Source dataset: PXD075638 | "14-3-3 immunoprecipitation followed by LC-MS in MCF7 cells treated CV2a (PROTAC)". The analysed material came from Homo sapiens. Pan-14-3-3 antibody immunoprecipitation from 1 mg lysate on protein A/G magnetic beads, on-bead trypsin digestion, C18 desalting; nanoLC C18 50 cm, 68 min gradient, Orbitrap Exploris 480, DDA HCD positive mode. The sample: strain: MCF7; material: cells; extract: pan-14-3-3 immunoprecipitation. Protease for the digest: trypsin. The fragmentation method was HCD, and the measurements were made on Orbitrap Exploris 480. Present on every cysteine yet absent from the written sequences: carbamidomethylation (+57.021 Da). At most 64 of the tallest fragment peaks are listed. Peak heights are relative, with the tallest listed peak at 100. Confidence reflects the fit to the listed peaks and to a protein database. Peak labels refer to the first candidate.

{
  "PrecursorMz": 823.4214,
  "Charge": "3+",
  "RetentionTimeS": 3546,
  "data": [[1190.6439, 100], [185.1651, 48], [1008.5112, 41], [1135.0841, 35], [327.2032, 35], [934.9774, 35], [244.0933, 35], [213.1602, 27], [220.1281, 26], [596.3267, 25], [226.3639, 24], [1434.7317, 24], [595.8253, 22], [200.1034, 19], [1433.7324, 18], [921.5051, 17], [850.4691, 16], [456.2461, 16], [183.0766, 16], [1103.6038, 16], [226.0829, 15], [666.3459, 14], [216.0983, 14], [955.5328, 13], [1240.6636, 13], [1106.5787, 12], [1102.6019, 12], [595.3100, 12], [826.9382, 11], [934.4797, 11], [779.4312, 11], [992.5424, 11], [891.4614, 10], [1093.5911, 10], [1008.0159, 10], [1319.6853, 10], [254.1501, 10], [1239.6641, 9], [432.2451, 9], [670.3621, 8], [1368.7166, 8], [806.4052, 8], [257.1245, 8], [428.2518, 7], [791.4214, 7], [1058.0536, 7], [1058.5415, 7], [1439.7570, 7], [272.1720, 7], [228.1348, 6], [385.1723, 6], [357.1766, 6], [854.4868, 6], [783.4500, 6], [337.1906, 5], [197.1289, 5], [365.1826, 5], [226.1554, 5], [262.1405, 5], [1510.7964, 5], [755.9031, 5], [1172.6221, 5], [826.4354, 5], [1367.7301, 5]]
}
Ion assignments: 272.1720 = y2 +PR, 670.3621 = y6, 783.4500 = y7 +L, 854.4868 = y8 +A, 955.5328 = y9 +T, 1102.6019 = y10 +F, 1239.6641 = y11 +H, 1368.7166 = y12 +Q[Deamidated], 1439.7570 = y13 +A, 1510.7964 = y14 +A, 755.9031 = y14^2, 791.4214 = y15^2 +A, 826.9382 = y16^2 +A, 891.4614 = y17^2 +E, 934.9774 = y18^2 +S, 1008.5112 = y19^2 +F, 1058.0536 = y20^2 +V, 1106.5787 = y21^2 +P, 1135.0841 = y22^2 +G, 200.1034 = b2 +AQ, 257.1245 = b3 +G, 183.0766 = b2-17, 1103.6038 = y10 M+1, 1240.6636 = y11 M+1
Matches:
1. AQGPVFSEAAAAQ[Deamidated]HFTALAQAQPR: 75%
2. something else: 25%